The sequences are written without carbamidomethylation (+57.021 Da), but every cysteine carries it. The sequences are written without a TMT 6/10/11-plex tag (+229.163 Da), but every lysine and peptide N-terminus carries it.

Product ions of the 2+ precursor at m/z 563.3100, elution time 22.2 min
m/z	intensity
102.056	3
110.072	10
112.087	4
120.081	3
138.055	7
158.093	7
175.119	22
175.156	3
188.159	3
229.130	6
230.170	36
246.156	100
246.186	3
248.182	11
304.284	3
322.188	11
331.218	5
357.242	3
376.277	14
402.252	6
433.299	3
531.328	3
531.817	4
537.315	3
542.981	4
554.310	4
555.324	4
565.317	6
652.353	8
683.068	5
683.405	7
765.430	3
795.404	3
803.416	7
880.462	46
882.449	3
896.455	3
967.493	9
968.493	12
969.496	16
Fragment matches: 175.119 [y1+], 246.156 [y2+], 795.404 [y7+], 331.218 [b1+], 402.252 [b2+], 565.317 [b3+], 652.353 [b4+], 765.430 [b5+], 880.462 [b6+], 158.093 [y1-NH3+], 229.130 [y2-NH3+], 537.315 [a3+], 554.310 [precursor-H2O++], 112.087 [R-NH3 immonium], 230.170 [whole tag]
Putative IDs:
* TAYSLDAR - 0.99
Mods: only the fixed ones
Molecular formula: C46[13C]4H81N12[15N]O16
Precursor error: +2.3 ppm
Share of listed intensity explained: 63%
Backbone bonds with an ion: 7 of 7

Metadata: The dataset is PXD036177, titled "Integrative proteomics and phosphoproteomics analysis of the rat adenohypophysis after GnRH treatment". The origin of the sample is Rattus norvegicus. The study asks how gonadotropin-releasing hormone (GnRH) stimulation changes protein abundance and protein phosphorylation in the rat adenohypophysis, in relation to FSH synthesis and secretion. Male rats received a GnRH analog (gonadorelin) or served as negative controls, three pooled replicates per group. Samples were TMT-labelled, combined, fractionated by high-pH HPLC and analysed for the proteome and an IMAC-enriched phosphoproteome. Experimental condition: material: adenohypophysis; multiplexed conditions: negative control and GnRH (gonadorelin) treated. Protease used: trypsin. Run on Q Exactive HF, fragmented with HCD.